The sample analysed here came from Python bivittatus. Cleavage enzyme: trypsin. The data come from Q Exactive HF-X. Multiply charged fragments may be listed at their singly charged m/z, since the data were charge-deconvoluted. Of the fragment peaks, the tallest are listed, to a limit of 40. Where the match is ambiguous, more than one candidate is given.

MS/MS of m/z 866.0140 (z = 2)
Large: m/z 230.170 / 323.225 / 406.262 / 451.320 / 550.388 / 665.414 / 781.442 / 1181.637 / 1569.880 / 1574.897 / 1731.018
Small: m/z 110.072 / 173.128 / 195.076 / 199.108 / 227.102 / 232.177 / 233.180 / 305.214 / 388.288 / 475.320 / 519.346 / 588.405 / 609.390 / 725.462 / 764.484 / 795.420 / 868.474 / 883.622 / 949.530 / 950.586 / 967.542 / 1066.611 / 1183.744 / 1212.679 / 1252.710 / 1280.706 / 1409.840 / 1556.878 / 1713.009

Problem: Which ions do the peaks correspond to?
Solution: 305.21 = cleaved tag | 406.26 = b(1) | 451.32 = y(1) | 519.35 = b(2) | 550.39 = y(2) | 665.41 = y(3) | 764.48 = y(4) | 781.44 = b(4) | 868.47 = b(5) | 949.53 = b(6)-H2O | 950.59 = y(6) | 967.54 = b(6) | 1066.61 = b(7) | 1181.64 = b(8) | 1212.68 = y(8) | 1252.71 = a(9) | 1280.71 = b(9) | 1731.02 = parent

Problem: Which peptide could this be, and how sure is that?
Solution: [TMTpro]-TIFDSVVDVK[TMTpro]
Reliability: 0.99

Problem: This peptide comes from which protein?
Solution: glycogenin glucosyltransferase (GYG2, A0A9F2QZA6), residues 55 to 64.

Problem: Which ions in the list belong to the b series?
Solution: b1, b2, b4, b5, b6, b7, b8 and b9.

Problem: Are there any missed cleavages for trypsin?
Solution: Count: 0.